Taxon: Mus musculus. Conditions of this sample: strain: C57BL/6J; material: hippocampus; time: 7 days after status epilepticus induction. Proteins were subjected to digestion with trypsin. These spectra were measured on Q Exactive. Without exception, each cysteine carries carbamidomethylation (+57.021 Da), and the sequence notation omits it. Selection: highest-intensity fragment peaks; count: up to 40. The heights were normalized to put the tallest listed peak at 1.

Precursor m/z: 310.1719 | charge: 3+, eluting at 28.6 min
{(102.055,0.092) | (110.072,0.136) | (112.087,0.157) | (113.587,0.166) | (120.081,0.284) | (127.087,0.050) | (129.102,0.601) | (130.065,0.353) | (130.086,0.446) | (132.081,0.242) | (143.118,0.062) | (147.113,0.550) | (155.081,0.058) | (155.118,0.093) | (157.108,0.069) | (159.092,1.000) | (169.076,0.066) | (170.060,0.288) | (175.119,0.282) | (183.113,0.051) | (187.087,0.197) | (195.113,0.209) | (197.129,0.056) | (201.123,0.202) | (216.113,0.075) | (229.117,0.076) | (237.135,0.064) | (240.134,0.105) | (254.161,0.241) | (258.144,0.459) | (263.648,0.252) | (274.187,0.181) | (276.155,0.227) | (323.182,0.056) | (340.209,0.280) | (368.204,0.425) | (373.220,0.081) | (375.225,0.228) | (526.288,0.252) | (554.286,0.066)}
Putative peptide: RPGGWVEK (0.99)
Modified residues: none; Elemental formula: C42H65N13O11; Calculated monoisotopic mass: 927.4926 Da; Precursor error: +1.3 ppm; Intensity explained: 62%; Residues the ladder does not order: R1-P2
Peak assignments: 102.055 E immonium; 112.087 R-NH3 immonium; 127.087 internal PG-CO; 129.102 y1-H2O; 130.086 y1-NH3; 147.113 y1; 155.081 internal PG; 159.092 W immonium; 201.123 internal VE-CO; 229.117 internal VE; 237.135 b2-NH3; 254.161 b2; 258.144 y2-H2O; 276.155 y2; 340.209 a4; 368.204 b4; 375.225 y3; 526.288 a5; 554.286 b5